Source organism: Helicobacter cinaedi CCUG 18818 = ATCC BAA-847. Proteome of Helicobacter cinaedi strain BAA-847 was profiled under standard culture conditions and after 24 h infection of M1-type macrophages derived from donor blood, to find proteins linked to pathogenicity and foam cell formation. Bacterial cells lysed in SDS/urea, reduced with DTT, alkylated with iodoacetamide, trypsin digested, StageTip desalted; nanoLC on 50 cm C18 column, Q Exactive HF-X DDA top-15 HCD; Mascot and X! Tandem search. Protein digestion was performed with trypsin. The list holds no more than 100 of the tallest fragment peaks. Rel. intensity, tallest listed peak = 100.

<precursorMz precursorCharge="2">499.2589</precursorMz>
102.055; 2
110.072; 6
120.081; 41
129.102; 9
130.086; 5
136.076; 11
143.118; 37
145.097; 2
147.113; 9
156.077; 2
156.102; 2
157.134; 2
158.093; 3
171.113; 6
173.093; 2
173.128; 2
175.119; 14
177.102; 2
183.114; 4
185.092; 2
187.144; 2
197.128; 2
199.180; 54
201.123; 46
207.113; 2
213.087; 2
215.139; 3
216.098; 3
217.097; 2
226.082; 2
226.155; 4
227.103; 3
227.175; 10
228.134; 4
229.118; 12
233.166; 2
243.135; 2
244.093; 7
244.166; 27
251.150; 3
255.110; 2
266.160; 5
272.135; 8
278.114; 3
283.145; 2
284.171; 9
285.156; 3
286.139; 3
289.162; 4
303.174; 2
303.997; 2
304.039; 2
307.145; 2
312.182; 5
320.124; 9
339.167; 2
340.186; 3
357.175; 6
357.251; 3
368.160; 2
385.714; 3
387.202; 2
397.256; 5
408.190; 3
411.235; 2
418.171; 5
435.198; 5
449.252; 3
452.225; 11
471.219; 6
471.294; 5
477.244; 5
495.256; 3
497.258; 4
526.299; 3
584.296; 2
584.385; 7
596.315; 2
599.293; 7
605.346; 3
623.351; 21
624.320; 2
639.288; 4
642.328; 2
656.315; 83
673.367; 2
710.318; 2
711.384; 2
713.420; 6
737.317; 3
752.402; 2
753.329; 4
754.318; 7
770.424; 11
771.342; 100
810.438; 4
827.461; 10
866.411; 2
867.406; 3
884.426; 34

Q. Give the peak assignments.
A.
y1 175.119
y2 289.162
y3 452.225
y4 599.293
y5 656.315
y6 771.342
y7 884.426
b2 227.175
y1-17 158.093
y2-17 272.135
y3-17 435.198
y5-17 639.288
y6-18 753.329
y6-17 754.318
y7-18 866.411
y7-17 867.406
a2 199.180
LD-28 internal 201.123
LD internal 229.118
YN internal 278.114
LDG internal 286.139
DGF internal 320.124
GFY internal 368.160
imm(F) 120.081
imm(Y) 136.076

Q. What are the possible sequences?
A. ILDGFYNR
Posterior probability: 99%

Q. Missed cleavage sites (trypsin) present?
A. Zero missed sites.

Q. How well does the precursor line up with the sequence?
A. The calculated m/z is 499.2587, so the error is +0.4 ppm.

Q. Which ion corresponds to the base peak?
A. The ion at m/z 771.342 is y6, corresponding to the last 6 residues (DGFYNR), charge 1+.

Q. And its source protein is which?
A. Truncated flagellin modification protein (pseA, A0AAI8QFV6), residues 342 to 349 (shared; other genes: 1).